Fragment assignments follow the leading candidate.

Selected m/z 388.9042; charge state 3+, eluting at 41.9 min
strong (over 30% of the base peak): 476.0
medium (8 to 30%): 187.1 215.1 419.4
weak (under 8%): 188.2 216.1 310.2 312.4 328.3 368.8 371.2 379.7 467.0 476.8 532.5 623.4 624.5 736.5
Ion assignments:
* 623.4 = y5
* 312.4 = y5(2+)
* 736.5 = y6 +L
* 368.8 = y6(2+)
* 419.4 = y7(2+) +T
* 476.0 = y8(2+) +I
* 532.5 = y9(2+) +L
* 215.1 = b2 +TL
* 467.0 = y8-H2O(2+)
* 187.1 = a2
* 624.5 = y5 13C
Top hit: TLITLPEHLK
Reliability: secure
Modified residues: none
Chemical formula: C54H93N13O15
Matched intensity: 94%
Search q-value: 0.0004
Measured neutral mass: 1163.691 Da

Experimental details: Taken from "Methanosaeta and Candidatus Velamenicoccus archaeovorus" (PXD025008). Sample conditions: run type: fraction series; organism: Methanosaeta and Candidatus Velamenicoccus archaeovorus (enrichment culture); material: cells; medium: methanogenic medium with limonene as carbon source; fraction: gel slice 10. The digestion used trypsin. These are CID spectra acquired on LTQ Orbitrap Velos. Expect fragment mass errors of up to 0.5 m/z.